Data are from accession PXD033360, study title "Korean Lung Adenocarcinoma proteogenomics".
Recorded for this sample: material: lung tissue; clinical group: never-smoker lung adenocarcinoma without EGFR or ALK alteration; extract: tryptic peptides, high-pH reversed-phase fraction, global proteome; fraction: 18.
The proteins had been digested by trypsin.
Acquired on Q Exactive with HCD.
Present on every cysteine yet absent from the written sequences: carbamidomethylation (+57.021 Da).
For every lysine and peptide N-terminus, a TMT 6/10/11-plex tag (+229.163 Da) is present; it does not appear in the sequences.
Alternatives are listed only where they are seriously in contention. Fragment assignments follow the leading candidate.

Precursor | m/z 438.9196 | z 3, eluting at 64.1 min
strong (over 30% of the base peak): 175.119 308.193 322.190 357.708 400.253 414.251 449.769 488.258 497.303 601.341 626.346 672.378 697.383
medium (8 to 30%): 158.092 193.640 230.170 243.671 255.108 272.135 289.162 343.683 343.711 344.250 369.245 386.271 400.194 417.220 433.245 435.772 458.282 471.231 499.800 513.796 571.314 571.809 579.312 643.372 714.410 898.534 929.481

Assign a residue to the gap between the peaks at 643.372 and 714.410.
Gap of 71.038 observed, consistent with residue mass 71.037 for alanine (A).

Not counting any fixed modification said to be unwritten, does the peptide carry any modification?
None to report.

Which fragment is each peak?
175.12 -> y1 +R | 289.16 -> y2 +N | 417.22 -> y3 +Q | 488.26 -> y4 +A | 601.34 -> y5 +I | 672.38 -> y6 +A | 929.48 -> y8 +QE | 386.27 -> b1 +R | 193.64 -> b1++ | 643.37 -> b3 +QE | 322.19 -> b3++ | 714.41 -> b4 +A | 357.71 -> b4++ | 414.25 -> b5++ +I | 898.53 -> b6 +A | 449.77 -> b6++ | 513.80 -> b7++ +Q | 158.09 -> y1-NH3 | 272.14 -> y2-NH3 | 400.19 -> y3-NH3 | 471.23 -> y4-NH3 | 497.30 -> b2-NH3 | 626.35 -> b3-NH3 | 697.38 -> b4-NH3 | 433.25 -> precursor-NH3+++ | 230.17 -> intact tag

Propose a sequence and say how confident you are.
RQEAIAQNR, 0.99

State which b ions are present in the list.
b1, b3, b4, b5, b6 and b7.